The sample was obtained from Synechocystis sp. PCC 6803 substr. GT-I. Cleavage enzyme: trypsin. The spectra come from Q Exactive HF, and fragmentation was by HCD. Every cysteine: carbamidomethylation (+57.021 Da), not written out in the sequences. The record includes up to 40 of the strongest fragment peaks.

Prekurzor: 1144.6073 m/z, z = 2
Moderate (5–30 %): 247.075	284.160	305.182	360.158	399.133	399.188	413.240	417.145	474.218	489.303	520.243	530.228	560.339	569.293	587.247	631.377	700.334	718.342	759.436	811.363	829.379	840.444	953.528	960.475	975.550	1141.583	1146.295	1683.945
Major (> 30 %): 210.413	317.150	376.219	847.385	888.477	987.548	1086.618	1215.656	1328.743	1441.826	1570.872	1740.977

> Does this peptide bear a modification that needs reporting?
No, none.

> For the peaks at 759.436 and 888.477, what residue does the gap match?
Observed 129.041, residue mass 129.043, matched to glutamate (E).

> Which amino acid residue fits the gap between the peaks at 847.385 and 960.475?
The peaks are 113.090 apart, matching leucine or isoleucine (L/I) with residue mass 113.084.

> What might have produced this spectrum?
MDSTLGLEIIEVVEQAAIASAK [0.99]

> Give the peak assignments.
305.18 is y3+ | 376.22 is y4+ | 489.30 is y5+ | 560.34 is y6+ | 631.38 is y7+ | 759.44 is y8+ | 888.48 is y9+ | 987.55 is y10+ | 1086.62 is y11+ | 1215.66 is y12+ | 1328.74 is y13+ | 1441.83 is y14+ | 1570.87 is y15+ | 1683.95 is y16+ | 1740.98 is y17+ | 247.08 is b2+ | 718.34 is b7+ | 847.39 is b8+ | 960.48 is b9+ | 417.15 is b4-H2O+ | 530.23 is b5-H2O+ | 587.25 is b6-H2O+ | 700.33 is b7-H2O+ | 829.38 is b8-H2O+ | 413.24 is internal LGLE

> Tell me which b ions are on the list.
b2, b7, b8 and b9.

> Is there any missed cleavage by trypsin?
Missed sites: 0.

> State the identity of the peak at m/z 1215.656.
Peak m/z 1215.656 -> y12+: the last 12 residues (EVVEQAAIASAK), charge 1+.